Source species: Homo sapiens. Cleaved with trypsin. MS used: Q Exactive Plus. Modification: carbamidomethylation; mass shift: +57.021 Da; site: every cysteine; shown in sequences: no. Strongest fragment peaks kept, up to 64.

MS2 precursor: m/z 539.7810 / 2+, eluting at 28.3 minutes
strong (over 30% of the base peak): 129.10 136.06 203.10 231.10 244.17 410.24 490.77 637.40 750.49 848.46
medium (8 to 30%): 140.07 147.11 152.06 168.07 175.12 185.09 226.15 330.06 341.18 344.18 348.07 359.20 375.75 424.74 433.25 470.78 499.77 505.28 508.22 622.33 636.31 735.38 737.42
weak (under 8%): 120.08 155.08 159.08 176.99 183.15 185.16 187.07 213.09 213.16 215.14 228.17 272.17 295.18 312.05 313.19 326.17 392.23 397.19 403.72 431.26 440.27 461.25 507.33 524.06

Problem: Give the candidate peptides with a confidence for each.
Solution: TEIVKPS[+79.9663]PK
Chance of being right: 0.99

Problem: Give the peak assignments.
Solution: 231.10: b2, 410.24: y4-98, 203.10: a2, 129.10: y1-18, 244.17: y2, 750.49: y7-98, 848.46: y7, 637.40: y6-98, 344.18: b3, 735.38: y6, 508.22: y4, 636.31: y5, 375.75: y7-98(2+), 424.74: y7(2+), 226.15: y2-18, 737.42: b7-98, 147.11: y1, 185.16: int IV-28, 228.17: int VK, 440.27: y8-98(2+), 213.16: int IV, 213.09: b2-18, 313.19: y3-98, 326.17: b3-18

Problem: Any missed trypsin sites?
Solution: None.

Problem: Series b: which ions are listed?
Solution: b2 and b3.